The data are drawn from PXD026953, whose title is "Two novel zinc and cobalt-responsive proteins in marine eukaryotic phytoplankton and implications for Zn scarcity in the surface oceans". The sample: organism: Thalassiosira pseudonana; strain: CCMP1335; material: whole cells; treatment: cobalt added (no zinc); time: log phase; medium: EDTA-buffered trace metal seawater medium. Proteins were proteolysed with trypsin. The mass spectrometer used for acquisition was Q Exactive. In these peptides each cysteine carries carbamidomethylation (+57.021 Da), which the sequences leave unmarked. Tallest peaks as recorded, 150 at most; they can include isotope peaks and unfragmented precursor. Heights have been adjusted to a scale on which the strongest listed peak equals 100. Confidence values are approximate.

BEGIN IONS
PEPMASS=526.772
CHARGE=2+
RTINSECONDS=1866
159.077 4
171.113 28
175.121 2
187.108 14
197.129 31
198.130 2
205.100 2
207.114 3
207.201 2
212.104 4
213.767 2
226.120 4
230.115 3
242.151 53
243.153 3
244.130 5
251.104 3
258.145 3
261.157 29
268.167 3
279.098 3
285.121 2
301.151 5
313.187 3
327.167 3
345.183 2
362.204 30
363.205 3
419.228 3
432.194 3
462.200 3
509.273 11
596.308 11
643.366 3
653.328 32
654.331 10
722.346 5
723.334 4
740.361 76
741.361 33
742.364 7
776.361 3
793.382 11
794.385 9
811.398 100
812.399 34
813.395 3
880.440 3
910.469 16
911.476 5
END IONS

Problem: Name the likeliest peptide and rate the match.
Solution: AAVASGSFTNK 99%

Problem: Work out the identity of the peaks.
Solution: int(AS) at 159.077, int(AV) at 171.113, b3 at 242.151, b3 isotope at 243.153, y2-17 at 244.130, int(VAS) at 258.145, y2 at 261.157, b4 at 313.187, y6^2 at 327.167, y3 at 362.204, y3 isotope at 363.205, y4 at 509.273, y5 at 596.308, y6 at 653.328, y6 isotope at 654.331, y7-18 at 722.346, y7-17 at 723.334, y7 at 740.361, y7 isotope at 741.361, y7 2nd isotope at 742.364, y8-18 at 793.382, y8-18 isotope at 794.385, y8 at 811.398, y8 isotope at 812.399, y9 at 910.469, y9 isotope at 911.476

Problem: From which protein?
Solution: Sugar phosphate transporter domain-containing protein (Tpt4, B5YLS2, Thalassiosira pseudonana), residues 288 to 298.

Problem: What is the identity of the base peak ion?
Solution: Identity of m/z 811.398: y8 - the last 8 residues (ASGSFTNK), charge 1+.

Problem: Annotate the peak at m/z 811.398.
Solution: The peak at m/z 811.398 is y8: the last 8 residues (ASGSFTNK), charge 1+.

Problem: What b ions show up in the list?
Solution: b3 and b4.